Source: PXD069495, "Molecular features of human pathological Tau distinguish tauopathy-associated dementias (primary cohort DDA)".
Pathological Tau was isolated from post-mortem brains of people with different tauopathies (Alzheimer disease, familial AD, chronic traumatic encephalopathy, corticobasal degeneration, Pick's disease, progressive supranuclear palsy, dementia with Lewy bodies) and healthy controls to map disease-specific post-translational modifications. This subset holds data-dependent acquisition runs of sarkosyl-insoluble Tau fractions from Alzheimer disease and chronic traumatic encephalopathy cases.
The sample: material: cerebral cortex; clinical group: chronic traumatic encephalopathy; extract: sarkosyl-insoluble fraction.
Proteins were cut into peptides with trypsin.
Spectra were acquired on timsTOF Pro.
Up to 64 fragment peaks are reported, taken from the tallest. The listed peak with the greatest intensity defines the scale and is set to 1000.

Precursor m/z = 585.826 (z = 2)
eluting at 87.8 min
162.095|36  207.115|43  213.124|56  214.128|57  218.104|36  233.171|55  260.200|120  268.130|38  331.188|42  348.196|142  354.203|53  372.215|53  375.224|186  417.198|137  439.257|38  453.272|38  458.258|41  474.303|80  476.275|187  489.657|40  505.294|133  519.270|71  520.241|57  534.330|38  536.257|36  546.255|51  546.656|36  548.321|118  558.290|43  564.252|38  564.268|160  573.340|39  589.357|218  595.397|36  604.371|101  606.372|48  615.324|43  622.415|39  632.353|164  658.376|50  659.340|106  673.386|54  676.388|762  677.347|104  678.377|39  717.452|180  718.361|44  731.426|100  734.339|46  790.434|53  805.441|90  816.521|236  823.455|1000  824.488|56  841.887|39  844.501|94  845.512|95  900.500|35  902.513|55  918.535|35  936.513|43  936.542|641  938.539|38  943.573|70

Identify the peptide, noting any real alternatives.
  SFLFSLTDLK: very strong

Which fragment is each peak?
260.200 (y(2)); 375.224 (y(3)); 476.275 (y(4)); 589.357 (y(5)); 676.388 (y(6)); 823.455 (y(7)); 936.542 (y(8)); 348.196 (b(3)); 458.258 (y(4)-18); 658.376 (y(6)-18); 805.441 (y(7)-18); 918.535 (y(8)-18); 207.115 (a(2)); 417.198 (internal SLTD)

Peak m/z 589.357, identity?
m/z 589.357 is y(5): the last 5 residues (LTDLK), charge 1+.

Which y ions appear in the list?
y2, y3, y4, y5, y6, y7 and y8.

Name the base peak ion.
m/z 823.455 is assigned as y(7), that is, the last 7 residues (FSLTDLK), charge 1+.

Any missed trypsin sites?
Missed cleavages: none.